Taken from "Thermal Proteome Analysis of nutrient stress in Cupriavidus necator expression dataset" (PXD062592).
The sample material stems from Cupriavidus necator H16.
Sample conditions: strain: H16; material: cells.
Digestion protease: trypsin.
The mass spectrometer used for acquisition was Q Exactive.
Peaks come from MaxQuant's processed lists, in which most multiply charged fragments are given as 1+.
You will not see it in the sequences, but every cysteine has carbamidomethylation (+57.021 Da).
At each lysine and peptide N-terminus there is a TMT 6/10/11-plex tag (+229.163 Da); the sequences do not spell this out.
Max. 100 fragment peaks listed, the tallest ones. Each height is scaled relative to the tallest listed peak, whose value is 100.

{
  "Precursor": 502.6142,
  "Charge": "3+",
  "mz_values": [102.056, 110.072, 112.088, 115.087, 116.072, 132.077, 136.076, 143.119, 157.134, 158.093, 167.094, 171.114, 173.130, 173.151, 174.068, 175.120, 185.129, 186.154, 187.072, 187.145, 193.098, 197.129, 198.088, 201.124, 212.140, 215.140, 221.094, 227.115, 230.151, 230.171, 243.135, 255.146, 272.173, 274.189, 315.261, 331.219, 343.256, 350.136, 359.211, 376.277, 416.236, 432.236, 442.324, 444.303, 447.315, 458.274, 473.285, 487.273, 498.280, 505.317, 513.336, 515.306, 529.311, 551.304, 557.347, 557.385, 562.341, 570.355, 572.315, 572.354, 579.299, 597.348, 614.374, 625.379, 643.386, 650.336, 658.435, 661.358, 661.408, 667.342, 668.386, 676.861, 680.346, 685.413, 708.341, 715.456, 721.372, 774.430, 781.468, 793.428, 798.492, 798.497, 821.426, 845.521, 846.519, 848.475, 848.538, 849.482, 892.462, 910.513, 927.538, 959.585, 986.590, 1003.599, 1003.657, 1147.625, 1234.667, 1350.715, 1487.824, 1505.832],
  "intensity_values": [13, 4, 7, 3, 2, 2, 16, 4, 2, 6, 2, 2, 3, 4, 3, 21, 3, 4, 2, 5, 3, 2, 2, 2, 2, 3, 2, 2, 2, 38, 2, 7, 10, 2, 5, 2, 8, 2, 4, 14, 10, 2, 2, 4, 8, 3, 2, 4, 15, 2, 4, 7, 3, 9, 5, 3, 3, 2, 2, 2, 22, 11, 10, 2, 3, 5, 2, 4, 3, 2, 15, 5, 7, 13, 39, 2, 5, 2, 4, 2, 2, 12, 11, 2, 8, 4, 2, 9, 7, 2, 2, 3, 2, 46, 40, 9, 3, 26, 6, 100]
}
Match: EGYELAVSRPR 99%
Modified residues: only the fixed ones
Molecular formula: C63[13C]4H109N18[15N]O20
Theoretical neutral mass: 1504.8201 Da
Error: +0.5 ppm
Explained intensity: 57%
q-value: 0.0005
Source protein: Large ribosomal subunit assembly factor BipA (typA, Q0K9D1)
Location: 377-387
Organism: Cupriavidus necator
Observed mass: 1504.821 Da
Stretches of unproven order: S8-R9
Fragment annotation: 102.056: immonium E | 112.088: immonium R-NH3 | 136.076: immonium Y | 158.093: y(1)-NH3 | 175.120: y(1) | 230.171: whole tag | 255.146: y(2)-NH3 | 272.173: y(2) | 331.219: a(1) | 350.136: internal GYE | 359.211: b(1) | 416.236: b(2) | 498.280: y(4)-NH3 | 515.306: y(4) | 551.304: a(3) | 579.299: b(3) | 597.348: y(5)-NH3 | 614.374: y(5) | 668.386: y(6)-NH3 | 680.346: a(4) | 685.413: y(6) | 708.341: b(4) | 781.468: y(7)-NH3 | 793.428: a(5) | 798.497: y(7) | 821.426: b(5) | 892.462: b(6) | 910.513: y(8)-NH3 | 927.538: y(8) | 1147.625: y(10) | 1234.667: b(9) | 1505.832: precursor